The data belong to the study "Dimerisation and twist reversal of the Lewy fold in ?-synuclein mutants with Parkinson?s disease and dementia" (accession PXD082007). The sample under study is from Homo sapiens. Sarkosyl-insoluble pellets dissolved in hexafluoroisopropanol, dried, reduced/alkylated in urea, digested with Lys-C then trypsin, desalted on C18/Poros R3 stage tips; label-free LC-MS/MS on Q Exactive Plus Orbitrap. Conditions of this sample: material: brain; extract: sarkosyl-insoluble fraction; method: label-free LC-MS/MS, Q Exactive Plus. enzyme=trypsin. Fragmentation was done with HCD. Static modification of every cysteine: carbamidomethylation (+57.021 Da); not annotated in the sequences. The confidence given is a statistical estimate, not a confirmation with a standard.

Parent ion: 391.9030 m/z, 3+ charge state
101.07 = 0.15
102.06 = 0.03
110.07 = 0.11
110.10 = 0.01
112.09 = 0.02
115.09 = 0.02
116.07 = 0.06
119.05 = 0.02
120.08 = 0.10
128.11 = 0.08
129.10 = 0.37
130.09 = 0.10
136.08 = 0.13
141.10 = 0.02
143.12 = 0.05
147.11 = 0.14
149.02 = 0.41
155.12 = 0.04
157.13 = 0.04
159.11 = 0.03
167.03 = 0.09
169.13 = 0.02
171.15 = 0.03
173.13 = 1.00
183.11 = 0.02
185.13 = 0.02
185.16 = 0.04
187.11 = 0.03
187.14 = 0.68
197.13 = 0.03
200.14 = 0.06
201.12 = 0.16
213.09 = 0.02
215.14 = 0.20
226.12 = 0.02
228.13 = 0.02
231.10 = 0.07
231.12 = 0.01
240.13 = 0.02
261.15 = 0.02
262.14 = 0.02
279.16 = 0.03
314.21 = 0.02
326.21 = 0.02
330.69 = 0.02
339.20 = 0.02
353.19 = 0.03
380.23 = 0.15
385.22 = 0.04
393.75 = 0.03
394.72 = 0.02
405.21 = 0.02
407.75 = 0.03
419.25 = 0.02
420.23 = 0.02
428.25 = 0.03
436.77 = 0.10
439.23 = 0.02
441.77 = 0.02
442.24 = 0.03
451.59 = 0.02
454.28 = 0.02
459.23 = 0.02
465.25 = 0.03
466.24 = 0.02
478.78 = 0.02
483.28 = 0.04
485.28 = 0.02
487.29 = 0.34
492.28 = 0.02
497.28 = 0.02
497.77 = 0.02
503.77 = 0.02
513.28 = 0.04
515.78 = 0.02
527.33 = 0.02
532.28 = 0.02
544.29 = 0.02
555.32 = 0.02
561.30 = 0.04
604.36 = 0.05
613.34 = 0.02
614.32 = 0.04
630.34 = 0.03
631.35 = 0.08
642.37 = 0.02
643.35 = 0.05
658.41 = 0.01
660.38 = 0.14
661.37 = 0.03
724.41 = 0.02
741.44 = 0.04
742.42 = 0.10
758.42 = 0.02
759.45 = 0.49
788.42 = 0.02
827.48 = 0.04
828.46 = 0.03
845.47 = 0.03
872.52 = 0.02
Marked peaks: 112.09 -> R-17 immonium | 129.10 -> y1-18 | 130.09 -> y1-17 | 147.11 -> y1 | 173.13 -> a2 | 183.11 -> b2-18 | 187.14 -> int TI-28 | 197.13 -> int TI-18 | 201.12 -> b2 | 215.14 -> int TI | 261.15 -> y2 | 314.21 -> int VTI | 330.69 -> y6^2 | 380.23 -> y7^2 | 405.21 -> y4 | 428.25 -> y8-17^2 | 436.77 -> y8^2 | 478.78 -> y9-17^2 | 487.29 -> y9^2 | 544.29 -> y5-17 | 561.30 -> y5 | 642.37 -> y6-18 | 643.35 -> y6-17 | 660.38 -> y6 | 741.44 -> y7-18 | 742.42 -> y7-17 | 759.45 -> y7 | 872.52 -> y8
Putative peptide: TVTIVVRGSNK
Confidence in the match: high, 99%
Chemical formula: C50H92N16O16
Calculated monoisotopic mass: 1172.6877 Da
Mass error: -0.5 ppm
Matched intensity: 60%
Backbone bonds with an ion: 8 of 10
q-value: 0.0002
Source protein: T-complex protein 1 subunit delta (CCT4, P50991)
Organism: Homo sapiens